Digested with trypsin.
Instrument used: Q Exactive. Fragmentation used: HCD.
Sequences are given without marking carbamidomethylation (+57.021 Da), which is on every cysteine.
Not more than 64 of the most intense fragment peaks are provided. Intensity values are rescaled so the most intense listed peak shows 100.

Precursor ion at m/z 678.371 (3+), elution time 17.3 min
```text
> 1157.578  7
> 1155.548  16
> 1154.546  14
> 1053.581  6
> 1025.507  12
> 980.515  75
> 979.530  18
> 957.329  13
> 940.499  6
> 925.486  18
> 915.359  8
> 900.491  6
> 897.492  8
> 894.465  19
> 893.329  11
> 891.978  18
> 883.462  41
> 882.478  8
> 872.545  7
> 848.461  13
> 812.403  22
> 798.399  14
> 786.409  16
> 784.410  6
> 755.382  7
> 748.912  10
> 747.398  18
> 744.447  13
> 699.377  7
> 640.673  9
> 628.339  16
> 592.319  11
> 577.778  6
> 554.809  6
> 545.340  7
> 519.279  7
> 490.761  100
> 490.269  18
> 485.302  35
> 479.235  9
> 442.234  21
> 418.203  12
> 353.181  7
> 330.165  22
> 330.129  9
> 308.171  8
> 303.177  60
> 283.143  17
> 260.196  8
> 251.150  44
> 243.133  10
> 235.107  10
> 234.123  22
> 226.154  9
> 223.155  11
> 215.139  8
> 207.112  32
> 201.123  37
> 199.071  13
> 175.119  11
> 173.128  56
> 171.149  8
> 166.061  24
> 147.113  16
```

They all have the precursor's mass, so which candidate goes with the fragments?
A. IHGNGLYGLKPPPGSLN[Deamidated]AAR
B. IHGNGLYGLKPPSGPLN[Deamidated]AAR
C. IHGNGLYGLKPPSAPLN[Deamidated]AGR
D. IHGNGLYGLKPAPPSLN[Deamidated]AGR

Choice C (IHGNGLYGLKPPSAPLN[Deamidated]AGR). For the b and y ions, the match counts are 17 for A, 18 for B, 20 for C and 17 for D.

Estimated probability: 99%
Assignments:
* 175.119 = y1
* 303.177 = y3
* 418.203 = y4
* 628.339 = y6
* 699.377 = y7
* 786.409 = y8
* 883.462 = y9
* 442.234 = y9++
* 980.515 = y10
* 490.761 = y10++
* 554.809 = y11++
* 891.978 = y18++
* 640.673 = y19+++
* 251.150 = b2
* 308.171 = b3
* 479.235 = b5
* 592.319 = b6
* 755.382 = b7
* 812.403 = b8
* 925.486 = b9
* 1053.581 = b10
* 223.155 = a2
* 784.410 = a8
* 897.492 = a9
* 226.154 = int(KP)
* 353.181 = int(PPSA)